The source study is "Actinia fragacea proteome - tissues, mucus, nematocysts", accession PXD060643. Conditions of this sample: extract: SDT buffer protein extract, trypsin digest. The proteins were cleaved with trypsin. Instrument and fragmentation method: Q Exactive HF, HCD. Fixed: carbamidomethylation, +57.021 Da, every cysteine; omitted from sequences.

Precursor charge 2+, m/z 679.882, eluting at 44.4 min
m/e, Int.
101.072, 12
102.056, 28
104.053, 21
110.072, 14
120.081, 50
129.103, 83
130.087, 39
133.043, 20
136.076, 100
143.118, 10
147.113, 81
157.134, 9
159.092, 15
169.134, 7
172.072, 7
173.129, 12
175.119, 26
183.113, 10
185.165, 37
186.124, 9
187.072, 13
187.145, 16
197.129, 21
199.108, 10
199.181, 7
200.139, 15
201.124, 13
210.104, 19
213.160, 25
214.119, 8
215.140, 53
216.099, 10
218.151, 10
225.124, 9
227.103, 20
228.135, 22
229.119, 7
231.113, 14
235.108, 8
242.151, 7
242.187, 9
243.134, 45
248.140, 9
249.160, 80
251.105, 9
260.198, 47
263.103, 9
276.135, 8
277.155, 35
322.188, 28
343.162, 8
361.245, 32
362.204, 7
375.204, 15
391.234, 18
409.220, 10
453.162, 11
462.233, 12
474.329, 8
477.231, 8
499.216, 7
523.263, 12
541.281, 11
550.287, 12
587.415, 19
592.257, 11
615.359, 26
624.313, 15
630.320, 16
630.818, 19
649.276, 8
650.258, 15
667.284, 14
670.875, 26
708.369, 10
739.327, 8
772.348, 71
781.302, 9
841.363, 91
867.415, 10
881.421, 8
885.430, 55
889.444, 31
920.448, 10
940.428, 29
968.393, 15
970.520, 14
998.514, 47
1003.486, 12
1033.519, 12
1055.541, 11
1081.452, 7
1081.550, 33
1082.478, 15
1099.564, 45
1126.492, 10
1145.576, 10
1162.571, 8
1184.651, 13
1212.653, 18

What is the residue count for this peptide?
A total of 11 residues.

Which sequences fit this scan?
ELREEDILTLK
ID confidence: 0.99
Alternatives: nothing close

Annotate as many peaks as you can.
{"y1+": 147.113, "y2+": 260.198, "y3+": 361.245, "y4+": 474.329, "y5+": 587.415, "y10++": 615.359, "b2+": 243.134, "b6+": 772.348, "b7+": 885.430, "b8+": 998.514, "b9+": 1099.564, "b9++": 550.287, "b10+": 1212.653, "y1-H2O+": 129.103, "y1-NH3+": 130.087, "y2-H2O+": 242.187, "b2-H2O+": 225.124, "b7-H2O+": 867.415, "b9-H2O+": 1081.550, "b9-H2O++": 541.281, "a1+": 102.056, "a2+": 215.140, "a8+": 970.520, "a10+": 1184.651, "p-H2O++": 670.875}

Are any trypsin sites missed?
Missed cleavages: 1; C-terminal to R3.